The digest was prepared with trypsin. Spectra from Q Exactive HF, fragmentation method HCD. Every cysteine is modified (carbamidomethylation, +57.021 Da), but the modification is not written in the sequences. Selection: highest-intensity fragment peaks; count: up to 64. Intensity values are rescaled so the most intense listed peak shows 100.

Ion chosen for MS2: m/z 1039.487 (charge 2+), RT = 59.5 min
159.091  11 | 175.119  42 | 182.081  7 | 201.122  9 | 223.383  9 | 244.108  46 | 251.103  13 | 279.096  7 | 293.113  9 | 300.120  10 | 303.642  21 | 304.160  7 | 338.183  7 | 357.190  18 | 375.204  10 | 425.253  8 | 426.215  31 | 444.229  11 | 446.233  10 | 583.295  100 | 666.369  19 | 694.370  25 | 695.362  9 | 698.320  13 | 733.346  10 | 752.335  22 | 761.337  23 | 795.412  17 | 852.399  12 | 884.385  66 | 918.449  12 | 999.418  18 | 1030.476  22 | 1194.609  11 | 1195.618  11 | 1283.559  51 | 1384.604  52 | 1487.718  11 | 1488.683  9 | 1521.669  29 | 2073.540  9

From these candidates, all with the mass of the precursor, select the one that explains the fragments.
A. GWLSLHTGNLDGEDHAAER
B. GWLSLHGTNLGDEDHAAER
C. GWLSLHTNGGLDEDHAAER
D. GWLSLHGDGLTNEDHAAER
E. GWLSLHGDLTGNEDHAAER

(A)
Matched fragment ions of the b and y series: 19 for A, 15 for B, 16 for C, 14 for D and 14 for E.

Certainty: 99%
Identified fragments: 159.091 -> imm W, 175.119 -> y1, 201.122 -> int LS, 244.108 -> b2, 304.160 -> y2, 338.183 -> int SLH, 357.190 -> b3, 375.204 -> y3, 426.215 -> b4-H2O, 444.229 -> b4, 446.233 -> y4, 583.295 -> y5, 666.369 -> a6, 694.370 -> b6, 698.320 -> y6, 752.335 -> y14-H2O^2+, 761.337 -> y14^2+, 795.412 -> b7, 852.399 -> b16^2+, 884.385 -> y8, 999.418 -> y9, 1030.476 -> precursor-H2O^2+, 1194.609 -> b11, 1195.618 -> b11 isotope, 1283.559 -> y12, 1384.604 -> y13, 1521.669 -> y14